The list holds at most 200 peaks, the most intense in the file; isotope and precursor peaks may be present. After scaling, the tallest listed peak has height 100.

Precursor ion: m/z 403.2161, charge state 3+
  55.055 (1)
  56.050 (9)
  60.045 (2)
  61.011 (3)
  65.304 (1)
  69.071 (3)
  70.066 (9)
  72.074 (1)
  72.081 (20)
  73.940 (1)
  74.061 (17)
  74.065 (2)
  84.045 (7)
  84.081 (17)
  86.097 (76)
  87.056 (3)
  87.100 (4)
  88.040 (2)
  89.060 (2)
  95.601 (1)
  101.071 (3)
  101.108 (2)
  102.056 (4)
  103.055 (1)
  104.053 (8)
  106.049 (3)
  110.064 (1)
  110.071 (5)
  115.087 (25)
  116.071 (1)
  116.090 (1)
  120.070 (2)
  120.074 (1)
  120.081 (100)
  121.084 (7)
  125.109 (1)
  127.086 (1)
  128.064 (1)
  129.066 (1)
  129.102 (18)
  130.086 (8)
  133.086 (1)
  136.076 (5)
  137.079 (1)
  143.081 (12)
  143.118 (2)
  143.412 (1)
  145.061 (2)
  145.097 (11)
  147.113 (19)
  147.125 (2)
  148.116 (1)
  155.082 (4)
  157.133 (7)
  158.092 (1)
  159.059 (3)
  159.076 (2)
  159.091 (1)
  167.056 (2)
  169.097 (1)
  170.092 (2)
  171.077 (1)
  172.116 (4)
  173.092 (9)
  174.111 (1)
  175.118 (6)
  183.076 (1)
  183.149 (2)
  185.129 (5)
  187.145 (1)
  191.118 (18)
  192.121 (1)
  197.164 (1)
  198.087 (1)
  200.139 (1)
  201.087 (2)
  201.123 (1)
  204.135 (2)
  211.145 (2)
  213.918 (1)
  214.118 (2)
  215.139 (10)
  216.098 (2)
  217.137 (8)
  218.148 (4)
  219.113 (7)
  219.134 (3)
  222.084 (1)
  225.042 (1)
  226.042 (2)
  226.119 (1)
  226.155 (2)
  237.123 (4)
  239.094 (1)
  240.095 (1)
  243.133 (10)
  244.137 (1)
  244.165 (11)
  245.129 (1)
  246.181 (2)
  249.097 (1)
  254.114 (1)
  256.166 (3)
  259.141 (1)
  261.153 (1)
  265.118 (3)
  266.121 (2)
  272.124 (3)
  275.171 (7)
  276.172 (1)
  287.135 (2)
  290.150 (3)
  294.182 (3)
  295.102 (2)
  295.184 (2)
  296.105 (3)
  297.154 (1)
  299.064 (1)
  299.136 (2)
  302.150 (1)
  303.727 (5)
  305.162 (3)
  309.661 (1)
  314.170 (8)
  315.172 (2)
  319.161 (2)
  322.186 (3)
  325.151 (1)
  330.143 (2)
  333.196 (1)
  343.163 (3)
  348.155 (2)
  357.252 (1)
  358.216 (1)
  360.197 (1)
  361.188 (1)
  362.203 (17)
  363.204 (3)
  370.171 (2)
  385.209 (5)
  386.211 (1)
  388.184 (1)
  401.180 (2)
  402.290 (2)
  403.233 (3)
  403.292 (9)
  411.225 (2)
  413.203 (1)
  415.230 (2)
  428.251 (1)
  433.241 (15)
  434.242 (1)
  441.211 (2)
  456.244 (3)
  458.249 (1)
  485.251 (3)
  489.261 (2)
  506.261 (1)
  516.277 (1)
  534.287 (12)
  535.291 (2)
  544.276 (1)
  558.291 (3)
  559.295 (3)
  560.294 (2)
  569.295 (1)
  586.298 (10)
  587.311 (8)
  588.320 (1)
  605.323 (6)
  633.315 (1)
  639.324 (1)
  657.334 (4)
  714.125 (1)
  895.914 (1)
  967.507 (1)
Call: AALEAFATASGAK 99%
Mods: none
Calculated mass: 1206.6245 Da
Error: +1.7 ppm
Explained intensity: 64%
Bonds covered: 11 of 12
Precursor neutral mass: 1206.626 Da
Identified fragments: immonium F (120.081), immonium L/I (86.097), a2 (115.087), y1 (147.113), y1-H2O (129.102), int AF-CO (191.118), y1²⁺ (74.061), y4 (362.203), immonium K-NH3 (84.081), y5 (433.241), y6 (534.287), b2 (143.081), int LE (243.133), int LE-CO (215.139), y4-NH3²⁺ (173.092), y1-NH3 (130.086), int ALE (314.170), y7-H2O (587.311), int AF (219.113), immonium F M+1 (121.084), y3 (275.171), int AL-CO (157.133), immonium E-H2O (84.045), y7 (605.323), b4 (385.209), int AL (185.129), immonium E (102.056), y2 (218.148), immonium L/I M+1 (87.100), b3 (256.166), y4 M+1 (363.204), b5 (456.244), int GA-CO (101.071), int AFA (290.150), immonium K (101.108), int EA (201.087), int ASG (216.098), int SG (145.061), immonium S (60.045), int EAF-H2O (330.143), int ALE M+1 (315.172), int AS (159.076), int EAF (348.155), y5-H2O (415.230), y6 M+1 (535.291), int ASGA (287.135), a5 (428.251), y1 M+1 (148.116), y5 M+1 (434.242), y7-H2O M+1 (588.320), y6-H2O (516.277), int AF-CO M+1 (192.121), int EA-H2O (183.076), y3 M+1 (276.172), int LE M+1 (244.137), y2-NH3 (201.123), int GA (129.066), int ASG-H2O (198.087), y2-H2O (200.139), b4 M+1 (386.211), a2 M+1 (116.090)

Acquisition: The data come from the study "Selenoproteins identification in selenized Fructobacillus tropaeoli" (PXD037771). In terms of species, the sample is from Fructobacillus tropaeoli. Sample conditions: strain: CRL 2034; material: cell-free extract; medium: MRSf; time: 24 h growth; extract: size-exclusion chromatography selenium peak fraction, trypsin digest. Protein digestion was performed with trypsin. The mass spectrometer used was Q Exactive HF, with HCD as the fragmentation method.